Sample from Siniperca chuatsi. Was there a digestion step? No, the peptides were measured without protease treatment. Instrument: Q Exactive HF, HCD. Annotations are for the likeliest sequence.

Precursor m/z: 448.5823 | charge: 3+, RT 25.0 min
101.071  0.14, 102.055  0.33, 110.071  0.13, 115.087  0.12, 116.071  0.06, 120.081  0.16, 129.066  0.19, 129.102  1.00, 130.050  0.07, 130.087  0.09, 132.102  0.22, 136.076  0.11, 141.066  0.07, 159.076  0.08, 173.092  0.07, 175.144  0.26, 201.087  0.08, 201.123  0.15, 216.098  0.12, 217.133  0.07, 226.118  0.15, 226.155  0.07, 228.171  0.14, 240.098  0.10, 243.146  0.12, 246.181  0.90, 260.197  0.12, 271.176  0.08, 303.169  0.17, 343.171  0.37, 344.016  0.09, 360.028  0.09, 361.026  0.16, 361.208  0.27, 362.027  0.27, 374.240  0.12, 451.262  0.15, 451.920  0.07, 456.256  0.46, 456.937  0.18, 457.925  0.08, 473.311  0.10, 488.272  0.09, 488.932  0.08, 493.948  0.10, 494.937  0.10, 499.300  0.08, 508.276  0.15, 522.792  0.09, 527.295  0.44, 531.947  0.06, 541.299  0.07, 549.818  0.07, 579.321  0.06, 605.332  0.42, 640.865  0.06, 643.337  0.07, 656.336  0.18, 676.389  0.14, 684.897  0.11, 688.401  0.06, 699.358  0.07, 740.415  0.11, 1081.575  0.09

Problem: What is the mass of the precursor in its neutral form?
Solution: Neutral mass = 3 × (m/z − 1.00728) = 1342.725 Da.

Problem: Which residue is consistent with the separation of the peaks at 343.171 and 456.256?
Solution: The peaks are 113.085 apart, matching leucine or isoleucine (L/I) with residue mass 113.084.

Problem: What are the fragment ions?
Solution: 132.102 [y1], 260.197 [y2], 374.240 [y3], 473.311 [y4], 688.401 [y6], 343.171 [b3], 456.256 [b4], 527.295 [b5], 656.336 [b6], 499.300 [a5], 101.071 [immonium Q], 102.055 [immonium E]

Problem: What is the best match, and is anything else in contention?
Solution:
* RADIAESQVNKL | high, 99%

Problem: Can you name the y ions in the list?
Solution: y1, y2, y3, y4 and y6.

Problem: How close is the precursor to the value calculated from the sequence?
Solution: Against the calculated m/z of 448.5808, the error is +3.4 ppm.

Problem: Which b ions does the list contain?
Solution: b3, b4, b5 and b6.